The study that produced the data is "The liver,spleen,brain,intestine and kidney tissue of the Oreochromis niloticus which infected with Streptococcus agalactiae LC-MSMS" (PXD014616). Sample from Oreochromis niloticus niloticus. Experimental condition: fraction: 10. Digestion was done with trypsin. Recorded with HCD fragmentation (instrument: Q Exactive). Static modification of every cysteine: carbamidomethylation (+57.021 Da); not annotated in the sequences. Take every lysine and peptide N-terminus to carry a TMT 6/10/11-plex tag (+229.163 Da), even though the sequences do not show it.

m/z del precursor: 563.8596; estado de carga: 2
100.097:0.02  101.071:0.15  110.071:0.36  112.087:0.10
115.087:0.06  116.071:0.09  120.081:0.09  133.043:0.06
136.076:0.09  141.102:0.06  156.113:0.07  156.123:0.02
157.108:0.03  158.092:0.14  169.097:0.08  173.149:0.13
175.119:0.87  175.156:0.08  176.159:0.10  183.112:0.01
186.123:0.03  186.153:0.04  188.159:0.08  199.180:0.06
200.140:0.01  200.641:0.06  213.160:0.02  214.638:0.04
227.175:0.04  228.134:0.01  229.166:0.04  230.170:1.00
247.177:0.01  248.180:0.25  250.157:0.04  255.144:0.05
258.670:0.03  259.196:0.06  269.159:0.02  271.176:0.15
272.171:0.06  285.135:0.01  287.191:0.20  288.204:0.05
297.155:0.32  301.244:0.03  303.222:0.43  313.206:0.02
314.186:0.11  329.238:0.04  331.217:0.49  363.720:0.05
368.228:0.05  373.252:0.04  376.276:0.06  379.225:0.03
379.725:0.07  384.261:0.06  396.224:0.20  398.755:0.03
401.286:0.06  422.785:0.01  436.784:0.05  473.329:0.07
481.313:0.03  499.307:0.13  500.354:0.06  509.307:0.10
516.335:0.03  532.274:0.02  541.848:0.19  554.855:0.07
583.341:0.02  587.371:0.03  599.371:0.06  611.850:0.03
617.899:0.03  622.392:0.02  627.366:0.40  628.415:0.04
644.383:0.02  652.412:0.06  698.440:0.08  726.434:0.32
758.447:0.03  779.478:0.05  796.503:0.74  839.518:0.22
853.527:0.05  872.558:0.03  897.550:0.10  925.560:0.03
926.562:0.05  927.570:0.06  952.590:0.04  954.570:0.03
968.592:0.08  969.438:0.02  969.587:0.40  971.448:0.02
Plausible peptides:
* TPAQVLIR: medium
* TPAQVLLR: very low
Leucine and isoleucine cannot be told apart here.
Precursor neutral mass: 1125.705 Da
Fragment matches for the leading candidate: 101.071 imm(Q); 112.087 imm(R-NH3); 141.102 internal-PA-CO; 157.108 y1-H2O; 158.092 y1-NH3; 169.097 internal-PA; 175.119 y1; 199.180 internal-LI-CO; 200.140 internal-QV-CO; 213.160 internal-VL; 227.175 internal-LI; 228.134 internal-QV; 230.170 intact tag; 271.176 y2-NH3; 288.204 y2; 297.155 internal-PAQ; 303.222 a1; 331.217 b1; 384.261 y3-NH3; 396.224 internal-PAQV; 398.755 y7 2+; 401.286 y3; 499.307 b3; 500.354 y4; 509.307 internal-PAQVL; 554.855 parent-H2O 2+; 599.371 a4; 622.392 internal-PAQVLI; 627.366 b4; 628.415 y5; 698.440 a5; 726.434 b5; 779.478 y7-NH3; 796.503 y7; 839.518 b6